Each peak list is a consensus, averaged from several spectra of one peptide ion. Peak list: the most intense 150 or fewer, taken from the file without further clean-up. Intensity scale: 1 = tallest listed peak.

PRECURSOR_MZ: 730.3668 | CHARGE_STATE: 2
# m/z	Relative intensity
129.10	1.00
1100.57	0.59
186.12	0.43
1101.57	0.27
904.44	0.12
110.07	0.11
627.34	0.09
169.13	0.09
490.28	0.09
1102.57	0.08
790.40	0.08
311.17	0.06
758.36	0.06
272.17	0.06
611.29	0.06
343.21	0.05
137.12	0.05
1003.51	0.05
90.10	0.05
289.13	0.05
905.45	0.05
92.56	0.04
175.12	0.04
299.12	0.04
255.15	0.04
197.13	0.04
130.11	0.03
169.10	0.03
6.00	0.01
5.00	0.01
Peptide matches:
  ACGKPVNYHFAPR (99%)
Molecular formula: C66H98N20O16S
Matched intensity: 52%
Protein: UDP-glucose 4-epimerase (galE, P09147)
Protein's organism: Escherichia coli
Residues the ladder does not order: A1-K4
Peaks accounted for: 110.07 = imm. H | 175.12 = y1 | 255.15 = y2-NH3 | 272.17 = y2 | 289.13 = CGK internal | 311.17 = PVN internal | 343.21 = y3 | 490.28 = y4 | 611.29 = PVNYH internal | 627.34 = y5 | 758.36 = PVNYHF internal | 790.40 = y6 | 904.44 = y7 | 905.45 = y7 13C | 1003.51 = y8 | 1100.57 = y9 | 1101.57 = y9 13C | 1102.57 = y9 13C2

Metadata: The sample analysed here came from Escherichia coli. Precursors were fragmented using HCD.